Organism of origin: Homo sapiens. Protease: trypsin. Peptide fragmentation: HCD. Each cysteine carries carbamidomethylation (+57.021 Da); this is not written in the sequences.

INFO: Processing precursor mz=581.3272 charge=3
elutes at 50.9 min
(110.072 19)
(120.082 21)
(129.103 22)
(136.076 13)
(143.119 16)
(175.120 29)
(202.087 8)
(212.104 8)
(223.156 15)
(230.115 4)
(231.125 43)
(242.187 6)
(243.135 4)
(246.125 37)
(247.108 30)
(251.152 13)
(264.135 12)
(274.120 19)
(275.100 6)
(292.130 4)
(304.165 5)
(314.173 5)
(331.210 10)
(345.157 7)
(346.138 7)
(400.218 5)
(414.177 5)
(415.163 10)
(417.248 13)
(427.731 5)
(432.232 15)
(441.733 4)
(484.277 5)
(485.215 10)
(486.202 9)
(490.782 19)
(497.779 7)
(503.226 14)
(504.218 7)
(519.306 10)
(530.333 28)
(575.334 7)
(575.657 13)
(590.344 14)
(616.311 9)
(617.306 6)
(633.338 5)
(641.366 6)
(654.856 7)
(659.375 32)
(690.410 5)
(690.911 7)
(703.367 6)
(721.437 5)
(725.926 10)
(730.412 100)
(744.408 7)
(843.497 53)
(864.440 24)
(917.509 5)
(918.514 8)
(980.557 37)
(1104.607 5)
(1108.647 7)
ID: QYASALKHIAEIIER
Assignment confidence: very strong, 99%
PTMs: none | Formula: C78H128N22O23 | Calculated monoisotopic mass: 1740.9523 Da | Precursor error: +4.3 ppm | Backbone bonds with an ion: 11 of 14 | Precursor neutral mass: 1740.960 Da
Matched peaks:
- y1, 175.120
- y2, 304.165
- y3, 417.248
- y4, 530.333
- y5, 659.375
- y6, 730.412
- y7, 843.497
- y8, 980.557
- y8(2+), 490.782
- y9, 1108.647
- y12(2+), 690.410
- y13(2+), 725.926
- b2, 292.130
- y3-17, 400.218
- y5-18, 641.366
- b2-18, 274.120
- b2-17, 275.100
- b3-18, 345.157
- b3-17, 346.138
- b5-18, 503.226
- b6-18, 616.311
- b7-18, 744.408
- b8-17(2+), 441.733
- b9-18(2+), 497.779
- b12-17(2+), 654.856
- a2, 264.135
- precursor-17(3+), 575.657
- int ASA-18, 212.104
- int HI-28, 223.156
- int ASA, 230.115
- int LK, 242.187
- int EI, 243.135
- int HI, 251.152
- int IAE, 314.173
- imm. H, 110.072
- imm. Y, 136.076
- y12(2+) iso1, 690.911